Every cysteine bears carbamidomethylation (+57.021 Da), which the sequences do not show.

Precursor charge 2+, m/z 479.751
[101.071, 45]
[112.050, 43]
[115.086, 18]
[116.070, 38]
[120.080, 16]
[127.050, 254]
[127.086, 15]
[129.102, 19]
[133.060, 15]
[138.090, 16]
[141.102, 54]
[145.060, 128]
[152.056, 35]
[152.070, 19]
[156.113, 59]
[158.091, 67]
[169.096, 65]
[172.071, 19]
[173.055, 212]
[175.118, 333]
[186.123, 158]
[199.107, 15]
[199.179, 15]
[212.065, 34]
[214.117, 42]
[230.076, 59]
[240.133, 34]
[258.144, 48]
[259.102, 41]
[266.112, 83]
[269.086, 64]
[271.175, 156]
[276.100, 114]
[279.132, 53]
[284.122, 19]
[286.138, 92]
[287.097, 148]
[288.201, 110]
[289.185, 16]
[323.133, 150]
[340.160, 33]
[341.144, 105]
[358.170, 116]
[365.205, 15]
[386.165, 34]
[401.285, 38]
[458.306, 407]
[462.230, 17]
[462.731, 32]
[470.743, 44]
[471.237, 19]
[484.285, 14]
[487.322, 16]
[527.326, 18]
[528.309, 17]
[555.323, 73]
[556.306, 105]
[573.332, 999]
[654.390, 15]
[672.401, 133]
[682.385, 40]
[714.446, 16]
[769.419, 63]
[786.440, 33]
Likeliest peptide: GDNVN(deam)GIIR
Confidence: very high, 99%
Mods: deamidation on N5 | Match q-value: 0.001 | Precursor neutral mass: 957.487 Da | Stretches of unproven order: G1-D2
Ions assigned:
175.118  y1
288.201  y2
401.285  y3
458.306  y4
573.332  y5
672.401  y6
786.440  y7
173.055  b2
287.097  b3
386.165  b4
158.091  y1-NH3
271.175  y2-NH3
556.306  y5-NH3
769.419  y7-NH3
269.086  b3-H2O
145.060  a2
259.102  a3
358.170  a4
470.743  precursor-H2O++
471.237  precursor-NH3++
186.123  int(NV-CO)
214.117  int(NV)
230.076  int(DN)
286.138  int(N(deam)GI)

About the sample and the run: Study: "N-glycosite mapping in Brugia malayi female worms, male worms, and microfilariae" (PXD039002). The biological material was derived from Brugia malayi. Experimental condition: material: whole worms; time: adult female; treatment: PNGase F deglycosylation in 18O water; extract: total tryptic peptides (no enrichment). Digestion was done with trypsin. MS2 spectra: HCD, acquired on Q Exactive.